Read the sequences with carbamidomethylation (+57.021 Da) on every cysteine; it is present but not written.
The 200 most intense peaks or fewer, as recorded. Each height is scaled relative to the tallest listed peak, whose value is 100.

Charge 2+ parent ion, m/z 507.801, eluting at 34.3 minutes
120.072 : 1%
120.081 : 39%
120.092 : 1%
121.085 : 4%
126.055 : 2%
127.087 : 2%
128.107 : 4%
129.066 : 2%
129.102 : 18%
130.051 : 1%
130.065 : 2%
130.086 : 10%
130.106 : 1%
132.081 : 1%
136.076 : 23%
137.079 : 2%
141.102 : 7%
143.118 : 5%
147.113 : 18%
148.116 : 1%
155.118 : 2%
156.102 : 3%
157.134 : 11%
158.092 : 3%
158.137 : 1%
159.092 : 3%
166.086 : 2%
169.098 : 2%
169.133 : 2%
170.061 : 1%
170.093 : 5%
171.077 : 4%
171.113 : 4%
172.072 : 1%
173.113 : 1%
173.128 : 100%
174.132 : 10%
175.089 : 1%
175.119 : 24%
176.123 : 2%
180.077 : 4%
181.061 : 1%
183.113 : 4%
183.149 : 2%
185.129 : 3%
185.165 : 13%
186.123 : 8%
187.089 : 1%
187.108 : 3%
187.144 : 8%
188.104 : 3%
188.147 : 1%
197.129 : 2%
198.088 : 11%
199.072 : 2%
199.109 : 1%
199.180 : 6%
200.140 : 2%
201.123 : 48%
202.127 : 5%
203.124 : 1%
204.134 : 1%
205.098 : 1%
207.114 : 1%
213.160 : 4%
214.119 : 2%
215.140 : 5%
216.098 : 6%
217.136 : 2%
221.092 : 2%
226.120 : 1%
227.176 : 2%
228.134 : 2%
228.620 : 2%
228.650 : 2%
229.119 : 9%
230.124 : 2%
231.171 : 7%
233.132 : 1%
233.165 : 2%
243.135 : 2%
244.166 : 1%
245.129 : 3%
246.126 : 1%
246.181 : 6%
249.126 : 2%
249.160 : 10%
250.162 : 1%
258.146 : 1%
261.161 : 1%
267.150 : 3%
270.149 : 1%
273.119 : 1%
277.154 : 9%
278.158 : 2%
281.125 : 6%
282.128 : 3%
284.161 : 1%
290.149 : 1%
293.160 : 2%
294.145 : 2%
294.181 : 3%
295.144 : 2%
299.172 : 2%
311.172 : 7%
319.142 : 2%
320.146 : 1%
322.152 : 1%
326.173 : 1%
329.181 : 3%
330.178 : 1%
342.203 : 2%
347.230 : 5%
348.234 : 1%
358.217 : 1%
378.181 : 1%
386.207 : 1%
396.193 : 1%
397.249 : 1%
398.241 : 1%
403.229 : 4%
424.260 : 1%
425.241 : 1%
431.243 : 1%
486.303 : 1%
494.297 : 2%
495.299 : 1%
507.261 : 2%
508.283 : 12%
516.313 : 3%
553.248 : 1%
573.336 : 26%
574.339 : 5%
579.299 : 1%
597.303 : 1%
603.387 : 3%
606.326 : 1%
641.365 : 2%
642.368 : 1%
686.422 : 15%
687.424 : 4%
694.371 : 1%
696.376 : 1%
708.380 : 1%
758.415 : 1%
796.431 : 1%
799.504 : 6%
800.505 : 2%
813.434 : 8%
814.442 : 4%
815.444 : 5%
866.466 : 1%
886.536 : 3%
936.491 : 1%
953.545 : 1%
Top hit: QSIIGILDR (prob. 99%)
Matched intensity: 18%
Bond coverage: 8 of 8
Annotation:
175.119  y1
290.149  y2
403.229  y3
516.313  y4
573.336  y5
686.422  y6
799.504  y7
886.536  y8
216.098  b2
329.181  b3
158.092  y1-NH3
273.119  y2-NH3
386.207  y3-NH3
198.088  b2-H2O
199.072  b2-NH3
311.172  b3-H2O
425.241  b4-NH3
188.104  a2
176.123  y1 M+1
574.339  y5 M+1
687.424  y6 M+1
800.505  y7 M+1
Probably co-isolated: SLGNFFTVK (2+, m/z 506.78): y1 147.113, b2 201.123, y2 246.181, b3 258.146, y3 347.230, y4 494.297, y5 641.365

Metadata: Proteins were digested with trypsin. Run on Q Exactive HF, fragmented with HCD.